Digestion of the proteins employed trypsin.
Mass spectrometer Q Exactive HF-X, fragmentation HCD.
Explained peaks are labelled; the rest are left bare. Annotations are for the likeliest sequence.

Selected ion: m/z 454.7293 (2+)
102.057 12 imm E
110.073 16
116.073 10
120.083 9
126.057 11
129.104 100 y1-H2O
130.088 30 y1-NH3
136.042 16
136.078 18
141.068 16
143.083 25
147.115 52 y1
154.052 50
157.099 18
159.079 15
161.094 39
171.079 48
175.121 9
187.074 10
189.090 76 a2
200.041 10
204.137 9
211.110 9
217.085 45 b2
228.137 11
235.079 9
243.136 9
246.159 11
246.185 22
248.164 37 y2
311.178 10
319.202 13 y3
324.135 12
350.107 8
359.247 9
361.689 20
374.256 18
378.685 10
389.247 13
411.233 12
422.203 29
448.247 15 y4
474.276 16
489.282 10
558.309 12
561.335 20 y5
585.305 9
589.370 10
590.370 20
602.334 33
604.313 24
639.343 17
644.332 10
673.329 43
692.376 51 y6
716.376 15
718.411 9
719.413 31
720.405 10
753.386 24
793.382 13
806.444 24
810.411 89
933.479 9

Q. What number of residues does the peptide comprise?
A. Peptide length = 8 residues.

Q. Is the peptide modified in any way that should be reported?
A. Negative.

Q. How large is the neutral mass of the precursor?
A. With 1.00728 as the proton mass, (m/z − 1.00728) × 2 = 907.444 Da.

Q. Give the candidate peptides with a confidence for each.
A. SEMLEATK (confidence 99%)
Probably mixed in: VGNSYLEK (2+), giving 157.099 (b2); 389.247 (y3); 639.343 (y5); 753.386 (y6); 810.411 (y7)